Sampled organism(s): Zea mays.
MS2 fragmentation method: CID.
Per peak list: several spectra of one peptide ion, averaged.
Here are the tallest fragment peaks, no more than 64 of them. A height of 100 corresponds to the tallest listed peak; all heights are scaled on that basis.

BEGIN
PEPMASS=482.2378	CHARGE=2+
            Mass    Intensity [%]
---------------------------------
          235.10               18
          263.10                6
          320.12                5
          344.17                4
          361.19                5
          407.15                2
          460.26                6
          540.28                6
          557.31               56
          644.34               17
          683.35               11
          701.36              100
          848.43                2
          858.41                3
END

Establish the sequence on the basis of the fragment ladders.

Precursor (2+) at m/z 482.2378: neutral mass 962.461 Da.

With water plus a proton (19.018) as the starting point, the y ladder from the C-terminus reads:
y2 361.19: +342.17 = a gap consistent with R + W
y3 460.26: +99.07 = V
y4 557.31: +97.05 = P
y5 644.34: +87.03 = S
y6 701.36: +57.02 = G
y7 848.43: +147.07 = F
Step from the last y ion to MH+: 115.04 = D

b series | from N-terminus | start H+ (1.007):
b2 263.10: +262.09 = a gap consistent with D + F, or M + M
b3 320.12: +57.02 = G
b4 407.15: +87.03 = S

From these steps alone: DFGSPV<gap 342.17>.

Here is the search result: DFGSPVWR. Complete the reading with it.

342.17: WR, 342.180 by calculation
Calculated mass 962.461 Da; observed 962.461 Da.

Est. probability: 0.99
What each peak is: 701.36: y6+, 557.31: y4+, 235.10: a2+, 644.34: y5+, 683.35: y6-H2O+, 263.10: b2+, 460.26: y3+, 540.28: y4-NH3+, 361.19: y2+, 320.12: b3+, 344.17: y2-NH3+, 407.15: b4+, 848.43: y7+